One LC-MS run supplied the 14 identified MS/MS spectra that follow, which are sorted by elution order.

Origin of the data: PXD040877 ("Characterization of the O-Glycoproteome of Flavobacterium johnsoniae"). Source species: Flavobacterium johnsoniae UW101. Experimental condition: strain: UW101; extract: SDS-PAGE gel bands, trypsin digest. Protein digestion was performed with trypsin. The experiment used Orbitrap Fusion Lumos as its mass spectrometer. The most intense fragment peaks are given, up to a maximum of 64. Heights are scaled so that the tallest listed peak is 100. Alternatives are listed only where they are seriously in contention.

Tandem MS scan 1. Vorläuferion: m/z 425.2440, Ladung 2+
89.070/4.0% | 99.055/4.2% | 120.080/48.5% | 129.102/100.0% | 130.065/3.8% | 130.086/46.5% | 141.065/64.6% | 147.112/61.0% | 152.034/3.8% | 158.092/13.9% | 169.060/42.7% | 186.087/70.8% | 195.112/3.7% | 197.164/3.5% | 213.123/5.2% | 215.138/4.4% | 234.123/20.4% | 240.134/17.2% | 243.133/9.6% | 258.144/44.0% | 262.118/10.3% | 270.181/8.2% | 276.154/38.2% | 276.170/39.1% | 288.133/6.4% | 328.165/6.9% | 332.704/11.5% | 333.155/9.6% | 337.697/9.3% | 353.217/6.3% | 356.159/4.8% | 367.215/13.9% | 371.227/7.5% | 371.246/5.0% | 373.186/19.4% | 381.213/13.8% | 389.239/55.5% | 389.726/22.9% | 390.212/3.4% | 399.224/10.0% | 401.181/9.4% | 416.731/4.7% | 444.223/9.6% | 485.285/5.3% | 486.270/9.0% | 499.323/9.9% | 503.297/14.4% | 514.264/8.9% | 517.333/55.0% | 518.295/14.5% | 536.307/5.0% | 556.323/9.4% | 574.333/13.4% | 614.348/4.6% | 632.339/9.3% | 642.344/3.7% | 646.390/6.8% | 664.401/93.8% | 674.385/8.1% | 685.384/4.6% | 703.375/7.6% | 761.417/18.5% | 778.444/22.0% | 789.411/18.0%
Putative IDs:
* ANFKIEK [99%]
Explained intensity: 77%
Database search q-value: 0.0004
Matched peaks: 120.080 (F immonium), 129.102 (y1-H2O), 130.086 (y1-NH3), 147.112 (y1), 158.092 (a2), 169.060 (b2-NH3), 186.087 (b2), 215.138 (int. IE-CO), 234.123 (int. NF-CO), 243.133 (int. IE), 258.144 (y2-H2O), 262.118 (int. NF), 276.154 (y2), 276.170 (int. FK), 332.704 (y5^2+), 333.155 (b3), 371.227 (y3-H2O), 381.213 (y6-NH3^2+), 389.239 (y3), 389.726 (y6^2+), 390.212 (int. NFK), 416.731 (prec-NH3^2+), 444.223 (b4-NH3), 499.323 (y4-H2O), 503.297 (int. NFKI), 517.333 (y4), 518.295 (int. FKIE), 556.323 (b5-H2O), 574.333 (b5), 646.390 (y5-H2O), 664.401 (y5), 703.375 (b6), 761.417 (y6-NH3), 778.444 (y6)

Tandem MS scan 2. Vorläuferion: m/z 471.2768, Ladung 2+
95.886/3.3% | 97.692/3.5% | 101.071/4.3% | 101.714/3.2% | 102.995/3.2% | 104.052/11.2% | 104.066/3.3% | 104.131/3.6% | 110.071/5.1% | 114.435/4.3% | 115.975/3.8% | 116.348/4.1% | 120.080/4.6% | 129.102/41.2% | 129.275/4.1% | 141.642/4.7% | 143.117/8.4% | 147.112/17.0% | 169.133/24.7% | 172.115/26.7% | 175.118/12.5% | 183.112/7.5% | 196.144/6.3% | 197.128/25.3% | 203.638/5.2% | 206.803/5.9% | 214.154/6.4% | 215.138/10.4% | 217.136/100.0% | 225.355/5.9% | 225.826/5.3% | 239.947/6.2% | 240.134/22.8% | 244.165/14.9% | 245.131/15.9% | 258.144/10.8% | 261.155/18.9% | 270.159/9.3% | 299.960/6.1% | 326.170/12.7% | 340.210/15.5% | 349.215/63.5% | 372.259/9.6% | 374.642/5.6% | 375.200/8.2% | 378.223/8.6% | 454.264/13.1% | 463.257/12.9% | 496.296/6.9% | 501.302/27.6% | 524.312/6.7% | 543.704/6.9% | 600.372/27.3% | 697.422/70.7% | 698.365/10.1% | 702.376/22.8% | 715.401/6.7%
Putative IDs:
* MLPVEKPK [99%]
Explained intensity: 64%
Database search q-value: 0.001
Matched peaks: 104.052 (M immonium), 129.102 (y1-H2O), 147.112 (y1), 169.133 (int. PV-CO), 197.128 (int. PV), 217.136 (a2), 240.134 (int. EK-H2O), 244.165 (y2), 245.131 (b2), 258.144 (int. EK), 326.170 (int. PVE), 340.210 (y6-H2O^2+), 349.215 (y6^2+), 372.259 (y3), 454.264 (int. PVEK), 501.302 (y4), 600.372 (y5), 697.422 (y6)

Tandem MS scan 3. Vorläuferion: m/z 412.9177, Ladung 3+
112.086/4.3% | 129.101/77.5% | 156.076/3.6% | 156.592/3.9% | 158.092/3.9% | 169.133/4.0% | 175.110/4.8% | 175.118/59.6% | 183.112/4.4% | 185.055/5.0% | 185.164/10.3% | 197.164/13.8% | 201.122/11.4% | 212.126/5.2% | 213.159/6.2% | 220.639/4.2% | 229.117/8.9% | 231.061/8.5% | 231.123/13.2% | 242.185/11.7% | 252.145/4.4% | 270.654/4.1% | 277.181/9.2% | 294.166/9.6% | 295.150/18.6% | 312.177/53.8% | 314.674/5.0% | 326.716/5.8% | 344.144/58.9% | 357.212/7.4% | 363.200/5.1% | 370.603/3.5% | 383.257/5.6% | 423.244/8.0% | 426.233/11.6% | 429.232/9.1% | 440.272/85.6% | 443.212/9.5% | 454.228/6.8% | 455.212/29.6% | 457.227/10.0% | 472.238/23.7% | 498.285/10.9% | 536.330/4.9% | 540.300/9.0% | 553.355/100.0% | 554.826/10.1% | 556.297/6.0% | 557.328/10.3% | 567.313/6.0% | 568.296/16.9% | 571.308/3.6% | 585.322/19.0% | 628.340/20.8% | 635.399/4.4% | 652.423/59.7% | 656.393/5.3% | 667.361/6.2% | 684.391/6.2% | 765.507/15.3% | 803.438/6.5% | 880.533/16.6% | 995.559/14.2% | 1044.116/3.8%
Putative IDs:
* KLDDIVIKHR [99%]
Explained intensity: 78%
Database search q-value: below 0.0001
Matched peaks: 112.086 (R-NH3 immonium), 156.592 (y2^2+), 158.092 (y1-NH3), 175.118 (y1), 185.164 (int. IV-CO), 201.122 (int. LD-CO), 212.126 (y3-NH3^2+), 213.159 (int. IV), 220.639 (y3^2+), 229.117 (int. LD), 231.061 (int. DD), 242.185 (b2), 277.181 (y4^2+), 294.166 (y2-H2O), 295.150 (y2-NH3), 312.177 (y2), 326.716 (y5^2+), 344.144 (int. LDD), 357.212 (b3), 383.257 (y6^2+), 423.244 (y3-NH3), 440.272 (y3), 443.212 (int. DDIV), 454.228 (b4-H2O), 455.212 (b4-NH3), 457.227 (int. LDDI), 472.238 (b4), 498.285 (y8^2+), 536.330 (y4-NH3), 553.355 (y4), 554.826 (y9^2+), 557.328 (a5), 567.313 (b5-H2O), 568.296 (b5-NH3), 585.322 (b5), 635.399 (y5-NH3), 652.423 (y5), 656.393 (a6), 667.361 (b6-NH3), 684.391 (b6), 765.507 (y6), 880.533 (y7), 995.559 (y8)

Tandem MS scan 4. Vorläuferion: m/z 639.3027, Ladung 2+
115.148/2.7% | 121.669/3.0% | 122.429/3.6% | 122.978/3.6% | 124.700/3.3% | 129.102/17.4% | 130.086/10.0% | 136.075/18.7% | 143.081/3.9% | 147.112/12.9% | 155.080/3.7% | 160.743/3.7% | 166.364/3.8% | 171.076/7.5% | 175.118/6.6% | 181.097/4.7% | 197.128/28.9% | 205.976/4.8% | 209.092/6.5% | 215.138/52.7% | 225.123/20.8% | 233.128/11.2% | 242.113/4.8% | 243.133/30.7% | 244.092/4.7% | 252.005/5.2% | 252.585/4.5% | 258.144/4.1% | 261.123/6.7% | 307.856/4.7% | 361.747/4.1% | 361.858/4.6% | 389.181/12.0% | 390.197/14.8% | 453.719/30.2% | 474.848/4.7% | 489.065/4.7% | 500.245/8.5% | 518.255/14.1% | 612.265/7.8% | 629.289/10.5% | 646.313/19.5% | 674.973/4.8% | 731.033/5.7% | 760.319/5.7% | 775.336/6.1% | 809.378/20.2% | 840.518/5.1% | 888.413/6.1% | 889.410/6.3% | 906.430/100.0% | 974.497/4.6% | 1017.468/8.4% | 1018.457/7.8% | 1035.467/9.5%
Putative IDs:
* ELEPYQQNEK [99%]
Explained intensity: 73%
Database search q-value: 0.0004
Matched peaks: 129.102 (y1-H2O), 130.086 (y1-NH3), 136.075 (Y immonium), 147.112 (y1), 215.138 (a2), 225.123 (b2-H2O), 233.128 (int. PY-CO), 243.133 (b2), 244.092 (int. NE), 258.144 (y2-H2O), 261.123 (int. PY), 389.181 (int. PYQ), 390.197 (y3), 453.719 (y7^2+), 500.245 (y4-H2O), 518.255 (y4), 629.289 (y5-NH3), 646.313 (y5), 760.319 (int. PYQQNE), 809.378 (y6), 888.413 (b7), 889.410 (y7-NH3), 906.430 (y7), 1017.468 (y8-H2O), 1035.467 (y8)

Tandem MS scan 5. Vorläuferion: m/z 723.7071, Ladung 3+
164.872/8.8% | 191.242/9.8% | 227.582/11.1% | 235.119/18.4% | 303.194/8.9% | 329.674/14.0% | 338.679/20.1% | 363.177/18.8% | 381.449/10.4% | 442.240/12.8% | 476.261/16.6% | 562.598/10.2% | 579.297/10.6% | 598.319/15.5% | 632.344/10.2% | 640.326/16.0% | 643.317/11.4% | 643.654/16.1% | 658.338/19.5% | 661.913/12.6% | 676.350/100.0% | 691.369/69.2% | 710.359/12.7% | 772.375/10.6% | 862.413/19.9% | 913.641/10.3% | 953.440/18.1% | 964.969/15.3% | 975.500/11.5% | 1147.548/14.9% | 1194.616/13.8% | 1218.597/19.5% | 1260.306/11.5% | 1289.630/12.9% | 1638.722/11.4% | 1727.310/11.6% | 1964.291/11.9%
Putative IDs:
* IKPHQIYAAGDLADPHGTHK [90%]
Explained intensity: 56%
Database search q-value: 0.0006
Matched peaks: 235.119 (int. PH), 329.674 (y6-H2O^2+), 338.679 (y6^2+), 363.177 (int. PHQ), 442.240 (y4), 476.261 (int. PHQI), 579.297 (y5), 643.317 (y18^3+), 643.654 (y18^3+ iso1), 658.338 (y6-H2O), 676.350 (y6), 710.359 (int. PHQIYA), 862.413 (y8), 975.500 (y9), 1147.548 (y11), 1194.616 (b11), 1218.597 (y12), 1289.630 (y13)

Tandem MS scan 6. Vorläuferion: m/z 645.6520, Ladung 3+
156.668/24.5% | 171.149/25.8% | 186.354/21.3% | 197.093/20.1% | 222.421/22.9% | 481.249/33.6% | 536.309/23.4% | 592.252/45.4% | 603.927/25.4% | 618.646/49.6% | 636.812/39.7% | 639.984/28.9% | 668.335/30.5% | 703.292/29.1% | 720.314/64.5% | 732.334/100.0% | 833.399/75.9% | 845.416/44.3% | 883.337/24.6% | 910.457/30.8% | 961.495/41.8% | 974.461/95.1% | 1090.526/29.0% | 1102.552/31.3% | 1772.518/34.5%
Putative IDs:
* M[Oxidation]IRDAEIEKIQEDNSK [90%]
Explained intensity: 69%
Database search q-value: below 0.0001
Matched peaks: 481.249 (y8^2+), 592.252 (y5), 639.984 (prec-NH3^3+), 668.335 (b6-CH4SO), 703.292 (y6-NH3), 720.314 (y6), 732.334 (b6), 833.399 (y7), 845.416 (b7), 910.457 (b8-CH4SO), 961.495 (y8), 974.461 (b8), 1090.526 (y9), 1102.552 (b9)

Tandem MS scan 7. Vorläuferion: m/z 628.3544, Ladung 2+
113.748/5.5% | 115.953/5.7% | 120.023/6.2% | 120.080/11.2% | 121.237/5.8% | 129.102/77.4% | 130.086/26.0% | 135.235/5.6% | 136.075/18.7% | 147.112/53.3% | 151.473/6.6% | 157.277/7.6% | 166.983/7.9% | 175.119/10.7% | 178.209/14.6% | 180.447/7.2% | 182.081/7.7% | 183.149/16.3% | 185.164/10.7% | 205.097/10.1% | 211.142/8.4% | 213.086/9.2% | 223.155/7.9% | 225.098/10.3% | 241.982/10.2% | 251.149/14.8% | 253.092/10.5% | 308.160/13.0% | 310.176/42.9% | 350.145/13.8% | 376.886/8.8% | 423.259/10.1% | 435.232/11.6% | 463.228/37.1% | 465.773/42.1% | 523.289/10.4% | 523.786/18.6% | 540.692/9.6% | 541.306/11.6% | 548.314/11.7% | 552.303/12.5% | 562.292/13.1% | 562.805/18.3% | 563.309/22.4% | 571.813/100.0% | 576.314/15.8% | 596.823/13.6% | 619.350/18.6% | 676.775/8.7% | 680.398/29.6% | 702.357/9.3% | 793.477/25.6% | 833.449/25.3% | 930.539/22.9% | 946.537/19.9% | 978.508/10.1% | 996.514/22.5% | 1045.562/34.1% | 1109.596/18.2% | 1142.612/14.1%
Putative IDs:
* LPDHIKEIYK [99%]
Explained intensity: 76%
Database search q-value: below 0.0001
Matched peaks: 129.102 (y1-H2O), 130.086 (y1-NH3), 136.075 (Y immonium), 147.112 (y1), 183.149 (a2), 211.142 (b2), 213.086 (int. PD), 223.155 (int. HI-CO), 225.098 (int. DH-CO), 251.149 (int. HI), 253.092 (int. DH), 308.160 (b3-H2O), 310.176 (y2), 350.145 (int. PDH), 423.259 (y3), 435.232 (a4), 463.228 (b4), 465.773 (y7^2+), 523.289 (y8^2+), 548.314 (a5), 552.303 (y4), 562.805 (y9-H2O^2+), 563.309 (y9-H2O^2+ iso1), 571.813 (y9^2+), 576.314 (b5), 619.350 (prec-H2O^2+), 680.398 (y5), 793.477 (y6), 833.449 (b7), 930.539 (y7), 946.537 (b8), 1045.562 (y8), 1109.596 (b9), 1142.612 (y9)

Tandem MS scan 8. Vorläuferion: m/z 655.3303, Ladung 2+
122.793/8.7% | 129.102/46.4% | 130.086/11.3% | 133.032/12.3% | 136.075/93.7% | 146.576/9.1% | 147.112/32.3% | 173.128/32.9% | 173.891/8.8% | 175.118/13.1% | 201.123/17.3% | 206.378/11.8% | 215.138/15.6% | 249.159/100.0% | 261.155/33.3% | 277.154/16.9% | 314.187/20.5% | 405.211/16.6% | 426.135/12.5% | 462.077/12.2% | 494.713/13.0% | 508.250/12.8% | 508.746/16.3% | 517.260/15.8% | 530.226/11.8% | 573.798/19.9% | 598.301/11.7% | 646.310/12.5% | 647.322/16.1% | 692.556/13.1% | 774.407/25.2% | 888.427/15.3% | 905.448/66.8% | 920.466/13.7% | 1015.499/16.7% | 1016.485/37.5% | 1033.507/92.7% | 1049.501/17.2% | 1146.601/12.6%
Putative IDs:
* YLQMIRDENK [99%]
Explained intensity: 74%
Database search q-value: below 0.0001
Matched peaks: 129.102 (y1-H2O), 130.086 (y1-NH3), 136.075 (Y immonium), 147.112 (y1), 249.159 (a2), 261.155 (y2), 277.154 (b2), 405.211 (b3), 508.250 (y8-H2O^2+), 508.746 (y8-NH3^2+), 517.260 (y8^2+), 573.798 (y9^2+), 774.407 (y6), 888.427 (y7-NH3), 905.448 (y7), 920.466 (b7), 1015.499 (y8-H2O), 1016.485 (y8-NH3), 1033.507 (y8), 1049.501 (b8), 1146.601 (y9)

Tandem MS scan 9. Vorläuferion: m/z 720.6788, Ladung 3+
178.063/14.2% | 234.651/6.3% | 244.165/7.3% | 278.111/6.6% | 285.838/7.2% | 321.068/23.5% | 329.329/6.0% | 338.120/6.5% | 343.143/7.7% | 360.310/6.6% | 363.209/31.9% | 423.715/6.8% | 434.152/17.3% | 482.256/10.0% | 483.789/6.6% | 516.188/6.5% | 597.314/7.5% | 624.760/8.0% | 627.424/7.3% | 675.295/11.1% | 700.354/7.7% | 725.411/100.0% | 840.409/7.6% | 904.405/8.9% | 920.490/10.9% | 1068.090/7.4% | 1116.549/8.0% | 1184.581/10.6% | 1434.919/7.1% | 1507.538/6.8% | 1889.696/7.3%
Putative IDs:
* C[Carbamidomethyl]C[Carbamidomethyl]LVEVSKGSEADPRPMPK [90%]
Explained intensity: 57%
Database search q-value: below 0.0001
Matched peaks: 244.165 (y2), 321.068 (b2), 363.209 (y6^2+), 434.152 (b3), 482.256 (int. PRPM), 700.354 (y13^2+), 725.411 (y6), 920.490 (y17^2+), 1184.581 (y11)

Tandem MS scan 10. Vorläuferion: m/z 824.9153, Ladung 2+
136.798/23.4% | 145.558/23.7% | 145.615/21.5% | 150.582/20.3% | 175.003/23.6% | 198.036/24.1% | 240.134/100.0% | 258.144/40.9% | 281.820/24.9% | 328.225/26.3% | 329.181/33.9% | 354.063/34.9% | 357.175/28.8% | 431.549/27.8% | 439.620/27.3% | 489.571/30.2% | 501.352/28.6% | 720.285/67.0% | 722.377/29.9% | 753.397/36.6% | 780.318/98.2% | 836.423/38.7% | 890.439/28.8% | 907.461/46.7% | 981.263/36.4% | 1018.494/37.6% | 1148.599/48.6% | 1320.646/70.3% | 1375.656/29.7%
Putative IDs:
* GSLAGDIQANGKFDQK [90%]
Explained intensity: 45%
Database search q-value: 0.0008
Matched peaks: 240.134 (b3-H2O), 258.144 (b3), 329.181 (b4), 357.175 (int. DIQ), 722.377 (y6), 836.423 (y7), 890.439 (y8-NH3), 907.461 (y8), 1018.494 (y9-NH3), 1148.599 (y10), 1320.646 (y12)

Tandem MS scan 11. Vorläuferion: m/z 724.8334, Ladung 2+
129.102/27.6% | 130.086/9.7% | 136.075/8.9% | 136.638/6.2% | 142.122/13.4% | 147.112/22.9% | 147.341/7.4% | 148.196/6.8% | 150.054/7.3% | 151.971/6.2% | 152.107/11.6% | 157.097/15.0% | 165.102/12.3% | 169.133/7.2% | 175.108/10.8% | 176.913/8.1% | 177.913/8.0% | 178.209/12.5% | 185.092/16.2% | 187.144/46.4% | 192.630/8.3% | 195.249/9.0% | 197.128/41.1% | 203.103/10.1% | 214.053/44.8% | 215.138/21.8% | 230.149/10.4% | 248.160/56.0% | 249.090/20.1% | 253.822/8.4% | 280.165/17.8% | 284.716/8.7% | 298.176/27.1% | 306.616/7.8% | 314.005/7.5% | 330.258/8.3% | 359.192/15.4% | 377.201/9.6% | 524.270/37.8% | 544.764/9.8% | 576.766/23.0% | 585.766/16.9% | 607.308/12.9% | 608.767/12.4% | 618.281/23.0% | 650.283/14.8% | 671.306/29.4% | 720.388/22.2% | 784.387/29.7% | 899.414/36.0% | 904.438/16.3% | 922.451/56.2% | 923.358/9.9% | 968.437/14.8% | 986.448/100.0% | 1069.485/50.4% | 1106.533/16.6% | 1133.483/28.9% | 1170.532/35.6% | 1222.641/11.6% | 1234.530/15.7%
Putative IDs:
* LTTM[Oxidation]SDLM[Oxidation]FETK [99%]
Explained intensity: 68%
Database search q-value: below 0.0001
Matched peaks: 129.102 (y1-H2O), 130.086 (y1-NH3), 147.112 (y1), 175.108 (int. TT-CO), 185.092 (int. TT-H2O), 187.144 (a2), 197.128 (b2-H2O), 203.103 (int. TT), 215.138 (b2), 230.149 (y2-H2O), 248.160 (y2), 249.090 (int. TM[Oxidation]), 298.176 (b3-H2O), 359.192 (y3-H2O), 377.201 (y3), 524.270 (y4), 607.308 (y5-CH4SO), 608.767 (y10-H2O^2+), 671.306 (y5), 720.388 (y6-CH4SO), 784.387 (y6), 899.414 (y7), 922.451 (y8-CH4SO), 968.437 (y8-H2O), 986.448 (y8), 1069.485 (y9-CH4SO), 1133.483 (y9), 1170.532 (y10-CH4SO), 1234.530 (y10)

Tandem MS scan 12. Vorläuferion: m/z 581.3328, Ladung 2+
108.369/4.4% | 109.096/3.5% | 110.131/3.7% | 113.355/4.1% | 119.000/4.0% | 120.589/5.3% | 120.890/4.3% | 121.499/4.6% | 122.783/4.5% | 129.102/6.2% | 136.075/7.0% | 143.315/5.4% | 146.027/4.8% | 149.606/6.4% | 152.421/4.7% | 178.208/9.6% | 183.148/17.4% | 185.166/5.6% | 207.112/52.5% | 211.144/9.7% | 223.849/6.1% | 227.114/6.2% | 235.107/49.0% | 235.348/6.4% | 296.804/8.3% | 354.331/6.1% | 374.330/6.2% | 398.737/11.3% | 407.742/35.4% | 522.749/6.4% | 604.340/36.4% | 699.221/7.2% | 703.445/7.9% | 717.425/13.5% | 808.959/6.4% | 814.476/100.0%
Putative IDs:
* AYLPLTTVQR [90%]
Explained intensity: 69%
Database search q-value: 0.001
Matched peaks: 136.075 (Y immonium), 183.148 (int. LP-CO), 207.112 (a2), 211.144 (int. LP), 235.107 (b2), 398.737 (y7-H2O^2+), 407.742 (y7^2+), 604.340 (y5), 717.425 (y6), 814.476 (y7)

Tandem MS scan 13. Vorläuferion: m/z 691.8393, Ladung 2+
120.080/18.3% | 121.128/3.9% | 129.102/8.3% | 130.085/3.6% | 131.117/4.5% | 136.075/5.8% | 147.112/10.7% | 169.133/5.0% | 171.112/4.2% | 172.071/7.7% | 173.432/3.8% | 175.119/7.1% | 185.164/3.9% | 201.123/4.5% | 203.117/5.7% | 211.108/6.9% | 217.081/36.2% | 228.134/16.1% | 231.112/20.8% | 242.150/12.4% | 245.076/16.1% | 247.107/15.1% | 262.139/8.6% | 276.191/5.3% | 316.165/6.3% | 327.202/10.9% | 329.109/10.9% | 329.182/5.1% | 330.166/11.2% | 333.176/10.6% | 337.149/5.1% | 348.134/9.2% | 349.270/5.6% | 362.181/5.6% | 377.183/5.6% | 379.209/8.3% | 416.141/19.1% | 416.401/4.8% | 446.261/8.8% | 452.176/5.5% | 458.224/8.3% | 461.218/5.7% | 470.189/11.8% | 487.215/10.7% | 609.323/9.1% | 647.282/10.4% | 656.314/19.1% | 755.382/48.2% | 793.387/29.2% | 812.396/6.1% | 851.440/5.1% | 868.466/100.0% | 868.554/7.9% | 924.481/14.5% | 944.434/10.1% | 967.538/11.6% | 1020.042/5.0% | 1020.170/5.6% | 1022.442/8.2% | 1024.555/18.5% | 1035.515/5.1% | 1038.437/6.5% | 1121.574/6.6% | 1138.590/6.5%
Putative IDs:
* DENGVIVNYFGR [99%]
Explained intensity: 48%
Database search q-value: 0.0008
Matched peaks: 120.080 (F immonium), 136.075 (Y immonium), 172.071 (int. NG), 175.119 (y1), 217.081 (a2), 245.076 (b2), 327.202 (int. IVN), 362.181 (y3-NH3), 377.183 (int. VNY), 379.209 (y3), 416.141 (b4), 656.314 (y5), 755.382 (y6), 851.440 (y7-NH3), 868.466 (y7), 967.538 (y8), 1024.555 (y9), 1121.574 (y10-NH3), 1138.590 (y10)

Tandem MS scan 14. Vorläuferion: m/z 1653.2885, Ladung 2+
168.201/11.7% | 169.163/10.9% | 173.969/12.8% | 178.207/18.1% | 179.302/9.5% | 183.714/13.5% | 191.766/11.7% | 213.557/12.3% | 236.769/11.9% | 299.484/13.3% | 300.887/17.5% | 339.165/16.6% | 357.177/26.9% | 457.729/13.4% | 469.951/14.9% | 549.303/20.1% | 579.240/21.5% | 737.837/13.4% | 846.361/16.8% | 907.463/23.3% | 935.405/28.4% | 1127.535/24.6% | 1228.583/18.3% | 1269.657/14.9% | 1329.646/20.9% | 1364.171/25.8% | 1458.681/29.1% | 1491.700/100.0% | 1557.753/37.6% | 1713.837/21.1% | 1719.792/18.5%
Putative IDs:
* GTDYAAPTGTPISTTASGVVETTGYTAGNGNFVK [90%]
Explained intensity: 43%
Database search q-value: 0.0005
Matched peaks: 357.177 (int. PTGT), 579.240 (b6), 907.463 (y9), 935.405 (b10), 1127.535 (y11), 1228.583 (y12), 1329.646 (y13), 1364.171 (y28^2+), 1458.681 (y14), 1557.753 (y15), 1713.837 (y17)